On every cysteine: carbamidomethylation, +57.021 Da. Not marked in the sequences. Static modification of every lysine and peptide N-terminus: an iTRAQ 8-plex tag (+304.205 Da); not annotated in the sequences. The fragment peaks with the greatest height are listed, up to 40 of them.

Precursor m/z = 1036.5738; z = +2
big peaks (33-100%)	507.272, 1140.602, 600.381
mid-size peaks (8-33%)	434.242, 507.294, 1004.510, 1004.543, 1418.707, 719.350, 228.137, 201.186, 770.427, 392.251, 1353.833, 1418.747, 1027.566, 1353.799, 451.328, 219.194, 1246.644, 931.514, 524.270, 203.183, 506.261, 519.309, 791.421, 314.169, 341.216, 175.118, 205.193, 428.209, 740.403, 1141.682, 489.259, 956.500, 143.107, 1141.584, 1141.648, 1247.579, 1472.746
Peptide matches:
1) SDPDLVAQNIDVVLNR, 90%
Elemental formula: C82[13C]7H150N25[15N]O30; Matched intensity: 37%; Source protein: Nuclear RNA export factor 1 (NXF1, A0ABI8A8Q9); Residues: 233-248; Order taken from the database: P3-D4, L5-V6, A7-D11, V12-N15
Peaks accounted for:
- y1+, 175.118
- internal DVV, 314.169
- b1+, 392.251
- b2-H2O+, 489.259
- b2+, 507.272
- y5+, 600.381
- b4+, 719.350
- b6+, 931.514
- p-H2O++, 1027.566
- y10+, 1141.648
- y12+, 1353.799
- b11+, 1472.746

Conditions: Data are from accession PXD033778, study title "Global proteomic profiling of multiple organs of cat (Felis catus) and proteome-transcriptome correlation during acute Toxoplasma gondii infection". Material from Felis catus was analysed. Experimental condition: time: 7 days post-infection. Proteins were cut into peptides with trypsin. Acquisition instrument: TripleTOF 5600.